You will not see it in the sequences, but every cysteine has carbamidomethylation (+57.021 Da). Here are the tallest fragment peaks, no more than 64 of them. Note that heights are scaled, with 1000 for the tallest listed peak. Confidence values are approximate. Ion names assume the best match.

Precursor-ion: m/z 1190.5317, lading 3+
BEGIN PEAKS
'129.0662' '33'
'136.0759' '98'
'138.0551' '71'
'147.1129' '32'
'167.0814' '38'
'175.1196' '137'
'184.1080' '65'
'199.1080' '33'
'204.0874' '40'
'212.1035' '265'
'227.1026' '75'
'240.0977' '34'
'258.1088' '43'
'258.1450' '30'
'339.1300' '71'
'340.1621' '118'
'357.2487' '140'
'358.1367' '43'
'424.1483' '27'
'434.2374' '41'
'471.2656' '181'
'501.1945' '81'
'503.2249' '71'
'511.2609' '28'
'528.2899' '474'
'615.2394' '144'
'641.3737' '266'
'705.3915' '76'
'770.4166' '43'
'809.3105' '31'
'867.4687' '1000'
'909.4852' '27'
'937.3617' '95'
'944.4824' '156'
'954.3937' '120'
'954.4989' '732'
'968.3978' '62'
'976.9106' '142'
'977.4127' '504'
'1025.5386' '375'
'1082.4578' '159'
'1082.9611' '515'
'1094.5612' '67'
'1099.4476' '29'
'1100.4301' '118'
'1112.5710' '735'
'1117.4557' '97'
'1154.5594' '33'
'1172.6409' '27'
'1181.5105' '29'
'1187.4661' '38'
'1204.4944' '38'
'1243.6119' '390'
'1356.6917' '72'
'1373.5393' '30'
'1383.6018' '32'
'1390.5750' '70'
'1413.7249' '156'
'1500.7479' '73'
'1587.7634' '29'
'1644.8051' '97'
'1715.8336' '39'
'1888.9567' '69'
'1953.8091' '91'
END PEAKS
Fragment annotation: 175.1196: y_1 +R, 471.2656: y_4 +PAQ, 528.2899: y_5 +G, 641.3737: y_6 +L, 770.4166: y_7 +E, 867.4687: y_8 +P, 434.2374: y_8++, 954.4989: y_9 +S, 1025.5386: y_10 +A, 1112.5710: y_11 +S, 1243.6119: y_12 +M, 1356.6917: y_13 +L, 1413.7249: y_14 +G, 1500.7479: y_15 +S, 1644.8051: y_17 +GS, 1715.8336: y_18 +A, 129.0662: b_2 +GA, 258.1088: b_3 +E, 501.1945: b_5 +QD, 615.2394: b_6 +N, 954.3937: b_9 +PNQ, 1117.4557: b_10 +Y, 1204.4944: b_11 +S, 1390.5750: b_12 +W, 511.2609: y_5-NH3, 1094.5612: y_11-H2O, 240.0977: b_3-H2O, 809.3105: b_8-NH3, 937.3617: b_9-NH3, 1099.4476: b_10-H2O, 1100.4301: b_10-NH3, 1187.4661: b_11-NH3, 1373.5393: b_12-NH3, 184.1080: internal NP-CO, 199.1080: internal PE-CO, 212.1035: internal NP, 227.1026: internal PE, 258.1450: internal SGL, 340.1621: internal PNQ, 358.1367: internal QDN, 503.2249: internal PNQY, 136.0759: Y immonium
Plausible peptides:
#1 GAEQDNPNQYSWGENYAGSSGLMSASPELGPAQR isolated at M+1	highly likely, 90%
Theoretical neutral mass: 3567.5597 Da | Bond coverage: 23 of 33 | Source protein: 4'-phosphopantetheine phosphatase (PANK4, Q9NVE7) | Organism: Homo sapiens

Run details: Organism: Homo sapiens. Digestion was done with trypsin. The experiment used HCD for fragmentation.